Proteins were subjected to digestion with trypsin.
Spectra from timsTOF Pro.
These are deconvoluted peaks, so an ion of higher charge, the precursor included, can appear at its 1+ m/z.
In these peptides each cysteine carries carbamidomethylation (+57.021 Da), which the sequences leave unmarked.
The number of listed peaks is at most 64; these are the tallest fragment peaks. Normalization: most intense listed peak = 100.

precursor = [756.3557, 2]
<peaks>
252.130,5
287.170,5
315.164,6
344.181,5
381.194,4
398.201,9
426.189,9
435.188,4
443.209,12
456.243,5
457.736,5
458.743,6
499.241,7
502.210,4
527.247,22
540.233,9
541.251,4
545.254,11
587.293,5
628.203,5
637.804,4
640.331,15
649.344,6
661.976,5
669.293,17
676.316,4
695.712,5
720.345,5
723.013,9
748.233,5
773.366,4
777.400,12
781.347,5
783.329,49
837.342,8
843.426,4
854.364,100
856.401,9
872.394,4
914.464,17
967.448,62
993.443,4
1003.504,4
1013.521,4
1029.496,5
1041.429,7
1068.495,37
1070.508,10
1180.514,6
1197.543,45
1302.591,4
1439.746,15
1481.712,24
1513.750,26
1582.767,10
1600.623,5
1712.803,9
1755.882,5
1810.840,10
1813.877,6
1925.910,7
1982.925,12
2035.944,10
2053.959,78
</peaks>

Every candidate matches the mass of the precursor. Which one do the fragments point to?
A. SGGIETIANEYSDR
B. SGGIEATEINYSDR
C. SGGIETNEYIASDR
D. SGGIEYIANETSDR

SGGIETIANEYSDR, listed as A. Matching b and y ions: 10 for A, 5 for B, 5 for C and 4 for D.

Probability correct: 99%
Peak labels: a4 (287.17) | b4 (315.16) | int. IET (344.18) | b6-H2O (527.25) | y4 (540.23) | b6 (545.25) | b7-H2O (640.33) | y5 (669.29) | y6 (783.33) | y7-NH3 (837.34) | b9 (843.43) | y7 (854.36) | y8 (967.45) | y9 (1068.50) | y10-NH3 (1180.51) | y10 (1197.54)